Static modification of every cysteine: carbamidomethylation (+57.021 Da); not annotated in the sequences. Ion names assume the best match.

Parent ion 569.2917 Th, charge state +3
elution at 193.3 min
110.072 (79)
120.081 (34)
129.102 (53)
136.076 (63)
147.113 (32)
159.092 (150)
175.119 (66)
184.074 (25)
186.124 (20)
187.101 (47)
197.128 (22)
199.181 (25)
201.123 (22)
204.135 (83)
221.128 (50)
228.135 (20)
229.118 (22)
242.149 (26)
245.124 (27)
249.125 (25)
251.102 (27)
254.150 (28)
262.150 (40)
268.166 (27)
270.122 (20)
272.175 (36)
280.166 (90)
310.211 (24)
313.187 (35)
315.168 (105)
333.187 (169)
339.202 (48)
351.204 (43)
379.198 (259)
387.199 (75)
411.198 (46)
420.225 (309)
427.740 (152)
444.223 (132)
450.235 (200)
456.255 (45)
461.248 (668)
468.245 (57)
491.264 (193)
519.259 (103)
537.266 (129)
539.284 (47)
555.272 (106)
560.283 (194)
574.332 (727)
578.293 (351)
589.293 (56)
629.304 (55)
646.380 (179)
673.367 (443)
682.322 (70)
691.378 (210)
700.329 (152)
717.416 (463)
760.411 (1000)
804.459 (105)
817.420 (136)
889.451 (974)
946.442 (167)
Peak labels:
175.119,y1
262.150,y2
333.187,y3
461.248,y4
574.332,y5
760.411,y6
889.451,y7
468.245,b5
555.272,b6
817.420,b8
946.442,b9
245.124,y2-NH3
444.223,y4-NH3
379.198,b4-H2O
450.235,b5-H2O
537.266,b6-H2O
700.329,b7-H2O
197.128,int(PV)
201.123,int(VE-CO)
229.118,int(VE)
242.149,int(LQ)
251.102,int(SY)
268.166,int(PVA)
313.187,int(LQA)
339.202,int(PVAA)
136.076,imm Y
159.092,imm W
Likeliest peptide: EPVAASYVEWLQASR, 0.99
PTMs: none | Molecular formula: C77H116N20O24 | Monoisotopic mass: 1704.8471 Da | Error: +3.6 ppm | Intensity explained: 58% | Backbone bonds with an ion: 9 of 14 | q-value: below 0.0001 | Protein match: p97 protein (BN1205_055600, B9QIN9) | Position in protein: 853-867 | Taxon: Toxoplasma gondii | Measured neutral mass: 1704.853 Da | Order not shown by the fragments: E1-A5, Y7-V8

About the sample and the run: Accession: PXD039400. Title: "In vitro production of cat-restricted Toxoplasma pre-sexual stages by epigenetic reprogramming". Species listed for the study: Homo sapiens and Toxoplasma gondii RH. Recorded for this sample: strain: RH AP2XII-1 mAID / AP2XI-2 mAID; material: infected human foreskin fibroblast cells; genotype: AP2XII-1 and AP2XI-2 conditional double knockdown (auxin-inducible degron); treatment: indole-3-acetic acid (AP2 depletion); time: 48 h; medium: DMEM with 10% fetal bovine serum. The proteins had been digested by trypsin. The mass spectrometer used for acquisition was Q Exactive HF.